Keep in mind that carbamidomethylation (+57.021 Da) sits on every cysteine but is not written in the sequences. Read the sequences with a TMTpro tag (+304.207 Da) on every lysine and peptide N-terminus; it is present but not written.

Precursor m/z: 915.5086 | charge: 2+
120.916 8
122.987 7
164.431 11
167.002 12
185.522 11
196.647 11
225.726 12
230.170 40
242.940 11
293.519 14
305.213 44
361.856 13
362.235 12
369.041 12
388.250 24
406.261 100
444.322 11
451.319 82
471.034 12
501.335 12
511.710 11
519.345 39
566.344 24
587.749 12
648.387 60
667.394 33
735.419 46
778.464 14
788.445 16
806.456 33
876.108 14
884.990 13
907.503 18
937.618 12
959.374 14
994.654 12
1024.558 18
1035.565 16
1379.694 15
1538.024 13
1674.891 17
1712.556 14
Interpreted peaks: 451.319 is y1+; 566.344 is y2+; 667.394 is y3+; 1024.558 is y6+; 406.261 is b1+; 519.345 is b2+; 648.387 is b3+; 735.419 is b4+; 806.456 is b5+; 907.503 is b6+; 1035.565 is b7+; 1379.694 is b10+; 501.335 is b2-H2O+; 788.445 is b5-H2O+; 778.464 is a5+; 305.213 is whole tag
Match: TIESATQQTDK (99%)
Modified residues: only the fixed ones
Precursor error: -0.1 ppm
Backbone bonds with an ion: 10 of 10
From protein: Signal recognition particle subunit SRP72 (Srp72, F8VQC1)
Precursor neutral mass: 1829.003 Da
Residues the ladder does not order: none

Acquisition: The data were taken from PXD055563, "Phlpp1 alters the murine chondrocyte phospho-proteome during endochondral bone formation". The sample is from Mus musculus. The peptides come from proteins digested with trypsin. Acquisition instrument: Orbitrap Fusion Lumos.